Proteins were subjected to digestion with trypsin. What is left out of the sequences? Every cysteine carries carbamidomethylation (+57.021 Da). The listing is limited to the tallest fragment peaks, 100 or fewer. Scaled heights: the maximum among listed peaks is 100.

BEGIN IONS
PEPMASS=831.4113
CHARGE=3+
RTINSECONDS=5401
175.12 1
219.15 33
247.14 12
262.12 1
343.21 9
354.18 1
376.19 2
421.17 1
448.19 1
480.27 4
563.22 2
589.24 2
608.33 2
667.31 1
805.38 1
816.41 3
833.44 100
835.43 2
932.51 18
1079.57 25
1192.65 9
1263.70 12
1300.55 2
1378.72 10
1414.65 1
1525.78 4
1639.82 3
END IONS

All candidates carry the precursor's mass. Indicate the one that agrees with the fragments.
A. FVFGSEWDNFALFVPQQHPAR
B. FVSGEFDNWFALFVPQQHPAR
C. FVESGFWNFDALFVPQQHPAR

(C)
The matched b and y ions number 13 for A, 12 for B and 16 for C.

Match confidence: 99%
Ion assignments: 833.44 = y7 | 219.15 = a2 | 1079.57 = y9 | 932.51 = y8 | 247.14 = b2 | 1263.70 = y11 | 1378.72 = y12 | 343.21 = y3 | 1192.65 = y10 | 480.27 = y4 | 1525.78 = y13 | 1639.82 = y14 | 816.41 = y7-NH3 | 1300.55 = b11 | 608.33 = y5 | 376.19 = b3 | 563.22 = internal WNFD | 421.17 = internal ESGF | 175.12 = y1 | 354.18 = internal PQQ | 448.19 = internal NFDA | 262.12 = internal NF | 667.31 = b6